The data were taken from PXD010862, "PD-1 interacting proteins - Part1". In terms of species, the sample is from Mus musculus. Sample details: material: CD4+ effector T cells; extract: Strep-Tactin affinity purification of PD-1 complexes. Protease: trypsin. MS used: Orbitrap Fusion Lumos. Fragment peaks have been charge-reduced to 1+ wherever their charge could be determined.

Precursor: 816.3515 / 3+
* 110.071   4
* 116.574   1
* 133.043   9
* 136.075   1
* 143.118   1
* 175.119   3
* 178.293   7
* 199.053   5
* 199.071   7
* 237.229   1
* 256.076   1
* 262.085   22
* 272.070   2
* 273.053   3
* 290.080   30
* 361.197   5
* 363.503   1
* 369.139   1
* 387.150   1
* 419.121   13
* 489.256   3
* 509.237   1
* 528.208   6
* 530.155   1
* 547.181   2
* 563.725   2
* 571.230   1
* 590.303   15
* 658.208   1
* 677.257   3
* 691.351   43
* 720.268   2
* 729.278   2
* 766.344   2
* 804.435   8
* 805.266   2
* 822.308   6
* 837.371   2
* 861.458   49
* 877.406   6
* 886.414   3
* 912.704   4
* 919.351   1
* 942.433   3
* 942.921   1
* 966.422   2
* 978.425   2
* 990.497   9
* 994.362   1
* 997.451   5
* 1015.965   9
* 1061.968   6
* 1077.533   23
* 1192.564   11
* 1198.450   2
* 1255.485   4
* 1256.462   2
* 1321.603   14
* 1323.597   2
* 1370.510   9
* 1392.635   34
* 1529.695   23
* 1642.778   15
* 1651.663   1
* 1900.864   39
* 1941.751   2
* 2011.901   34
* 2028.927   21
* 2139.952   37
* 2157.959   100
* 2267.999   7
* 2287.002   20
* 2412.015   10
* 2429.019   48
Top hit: C[Carbamidomethyl]EEQEELHAEDSEGLTTQWR 99%
Modifications: carbamidomethylation on C1 | Elemental formula: C100H151N29O41S | Matched intensity: 82% | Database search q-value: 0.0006 | Stretches of unproven order: none
Peaks accounted for: {"110.07": "imm(H)", "133.04": "a1", "175.12": "y1", "262.09": "a2", "272.07": "b2-H2O", "290.08": "b2", "361.20": "y2", "369.14": "internal EEQ-H2O", "387.15": "internal EEQ", "419.12": "b3", "489.26": "y3", "509.24": "internal EELH", "528.21": "b8²⁺", "530.16": "b4-NH3", "547.18": "b4", "563.73": "b9²⁺", "590.30": "y4", "658.21": "b5-H2O", "691.35": "y5", "720.27": "b12-H2O²⁺", "729.28": "b12²⁺", "804.44": "y6", "805.27": "b6", "822.31": "b14²⁺", "861.46": "y7", "877.41": "y15-H2O²⁺", "886.41": "y15²⁺", "990.50": "y8", "1077.53": "y9", "1192.56": "y10", "1255.49": "b10", "1321.60": "y11", "1370.51": "b11", "1392.64": "y12", "1529.70": "y13", "1642.78": "y14", "1900.86": "y16", "1941.75": "b17-NH3", "2011.90": "y17-NH3", "2028.93": "y17", "2139.95": "y18-H2O", "2157.96": "y18", "2287.00": "y19"}